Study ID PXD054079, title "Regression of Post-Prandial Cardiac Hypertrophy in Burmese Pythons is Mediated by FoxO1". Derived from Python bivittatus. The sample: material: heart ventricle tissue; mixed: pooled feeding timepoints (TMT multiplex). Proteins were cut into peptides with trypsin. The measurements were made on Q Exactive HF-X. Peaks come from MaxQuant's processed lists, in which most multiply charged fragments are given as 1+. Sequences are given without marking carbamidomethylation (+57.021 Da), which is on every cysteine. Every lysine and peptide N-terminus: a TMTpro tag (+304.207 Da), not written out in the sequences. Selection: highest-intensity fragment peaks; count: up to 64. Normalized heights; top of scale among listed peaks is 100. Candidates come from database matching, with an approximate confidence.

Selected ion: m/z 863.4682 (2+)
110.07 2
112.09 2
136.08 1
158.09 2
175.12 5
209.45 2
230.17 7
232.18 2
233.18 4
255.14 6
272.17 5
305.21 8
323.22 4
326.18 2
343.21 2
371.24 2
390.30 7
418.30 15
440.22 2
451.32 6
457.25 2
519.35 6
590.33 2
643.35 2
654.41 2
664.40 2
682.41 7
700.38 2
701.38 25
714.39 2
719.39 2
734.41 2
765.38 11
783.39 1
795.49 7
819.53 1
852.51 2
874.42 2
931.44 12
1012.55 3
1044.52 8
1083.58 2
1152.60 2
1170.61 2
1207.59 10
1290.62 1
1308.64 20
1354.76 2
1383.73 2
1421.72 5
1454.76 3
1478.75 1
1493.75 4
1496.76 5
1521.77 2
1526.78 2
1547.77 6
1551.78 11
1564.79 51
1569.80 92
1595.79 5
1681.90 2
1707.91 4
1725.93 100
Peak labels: y1 at 175.12 | y2 at 272.17 | y3 at 343.21 | y4 at 457.25 | y6 at 643.35 | y7 at 714.39 | y8 at 874.42 | y9 at 931.44 | y10 at 1044.52 | y11 at 1207.59 | y12 at 1308.64 | b1 at 418.30 | b2 at 519.35 | b3 at 682.41 | b4 at 795.49 | b5 at 852.51 | b6 at 1012.55 | b7 at 1083.58 | b8 at 1170.61 | b10 at 1383.73 | b11 at 1454.76 | y1-NH3 at 158.09 | y2-NH3 at 255.14 | y3-NH3 at 326.18 | y4-NH3 at 440.22 | y12-H2O at 1290.62 | b3-H2O at 664.40 | b8-H2O at 1152.60 | a1 at 390.30 | a3 at 654.41 | prec at 1725.93 | Imm-R-NH3 at 112.09 | Imm-Y at 136.08 | tag ion at 305.21
Rank 1: LTYLGCASVNAPR
Match probability: 99%
Molecular formula: C69[13C]7H125N19[15N]2O22S
Calculated mass: 1724.9204 Da
Bonds covered: 12 of 12
Source protein: Rab GTPase-activating protein 1 (RABGAP1, A0A9F2NPU9)
Position in protein: 151-163
Organism: Python bivittatus
Observed mass: 1724.922 Da
Residues whose order the peaks leave open: none